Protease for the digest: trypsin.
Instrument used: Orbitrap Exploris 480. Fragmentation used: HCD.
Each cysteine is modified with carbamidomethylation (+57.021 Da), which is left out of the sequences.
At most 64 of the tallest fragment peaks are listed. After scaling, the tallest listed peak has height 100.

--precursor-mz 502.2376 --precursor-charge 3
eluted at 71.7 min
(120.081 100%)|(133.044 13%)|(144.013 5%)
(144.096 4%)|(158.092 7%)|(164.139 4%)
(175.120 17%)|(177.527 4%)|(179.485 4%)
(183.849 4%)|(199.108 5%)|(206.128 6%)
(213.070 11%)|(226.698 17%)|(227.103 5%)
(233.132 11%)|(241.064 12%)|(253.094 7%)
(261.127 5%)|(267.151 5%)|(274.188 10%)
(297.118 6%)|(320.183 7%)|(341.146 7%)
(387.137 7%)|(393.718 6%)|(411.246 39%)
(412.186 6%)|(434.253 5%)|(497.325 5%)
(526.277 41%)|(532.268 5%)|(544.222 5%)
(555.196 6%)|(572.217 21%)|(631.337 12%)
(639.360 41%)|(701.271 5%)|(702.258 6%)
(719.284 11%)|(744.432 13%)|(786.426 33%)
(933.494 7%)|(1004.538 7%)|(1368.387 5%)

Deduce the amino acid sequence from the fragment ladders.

In neutral form, the 3+ precursor at m/z 502.2376 has a mass of 1503.691 Da.

y ladder from the C-terminus, baseline water + proton = 19.018:
y1 175.120: +156.102 = R
y2 274.188: +99.068 = V
y3 411.246: +137.058 = H
y4 526.277: +115.031 = D
y5 639.360: +113.083 = L/I
y6 786.426: +147.066 = F
y7 933.494: +147.068 = F
y8 1004.538: +71.044 = A
End of the y ladder to MH+: 500.16 = a stretch that the mass alone does not identify

b series, read from the N-terminus, starting from a proton (1.007):
b? 387.137: +386.130 = a stretch that the mass alone does not identify
b? 572.217: +185.080 = possibly A + N, or G + Q
b? 719.284: +147.067 = F

Between the cleavages of b 387.137 and y 1004.538, by the precursor mass: 114.03 = N

Reading, N- to C-terminus: [386.130 Da]NAFFLDHVR (unresolved stretches are given as masses). L is written for L/I.

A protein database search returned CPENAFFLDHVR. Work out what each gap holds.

386.130: C[Carbamidomethyl]PE, 386.126 by calculation
Calculated mass 1503.693 Da; observed 1503.691 Da.

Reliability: almost certain
Fragment annotation: 175.120 = y1; 274.188 = y2; 411.246 = y3; 206.128 = y3(2+); 526.277 = y4; 639.360 = y5; 320.183 = y5(2+); 786.426 = y6; 393.718 = y6(2+); 933.494 = y7; 1004.538 = y8; 387.137 = b3; 572.217 = b5; 719.284 = b6; 158.092 = y1-NH3; 555.196 = b5-NH3; 701.271 = b6-H2O; 702.258 = b6-NH3; 133.044 = a1; 544.222 = a5; 199.108 = PE-CO internal; 227.103 = PE internal; 253.094 = DH internal; 341.146 = PEN internal; 412.186 = PENA internal; 120.081 = Imm-F